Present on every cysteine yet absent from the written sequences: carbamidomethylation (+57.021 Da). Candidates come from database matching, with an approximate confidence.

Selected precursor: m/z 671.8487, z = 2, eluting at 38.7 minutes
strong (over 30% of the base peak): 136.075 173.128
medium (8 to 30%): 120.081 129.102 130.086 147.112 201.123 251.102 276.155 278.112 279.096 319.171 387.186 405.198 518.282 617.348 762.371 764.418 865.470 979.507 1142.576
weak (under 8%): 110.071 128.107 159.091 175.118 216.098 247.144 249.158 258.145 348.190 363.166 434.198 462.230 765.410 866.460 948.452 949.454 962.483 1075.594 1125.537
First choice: SLYNTFVIEEK (99%)
PTMs: none | Chemical formula: C62H95N13O20 | Calculated mass: 1341.6816 Da | Error: +0.9 ppm | Protein: CAAX prenyl protease 1 homolog (ZMPSTE24, O75844) | Measured neutral mass: 1341.683 Da | Order not fixed by the main ion series: S1-L2
Fragment annotation: 120.08 [imm. F]; 129.10 [y1-H2O]; 130.09 [y1-NH3]; 136.08 [imm. Y]; 147.11 [y1]; 173.13 [a2]; 201.12 [b2]; 216.10 [internal NT]; 247.14 [internal FV]; 258.15 [y2-H2O]; 276.16 [y2]; 278.11 [internal YN]; 348.19 [internal TFV]; 363.17 [internal NTF]; 387.19 [y3-H2O]; 405.20 [y3]; 518.28 [y4]; 617.35 [y5]; 764.42 [y6]; 865.47 [y7]; 962.48 [y8-NH3]; 979.51 [y8]; 1125.54 [y9-NH3]; 1142.58 [y9]

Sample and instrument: Sample from Homo sapiens. Experimental condition: run type: fraction series; strain: MHCC97H; material: cells; health: hepatocellular carcinoma; method: Q Exactive, data-dependent LC-MS/MS. Peptides were fragmented with HCD.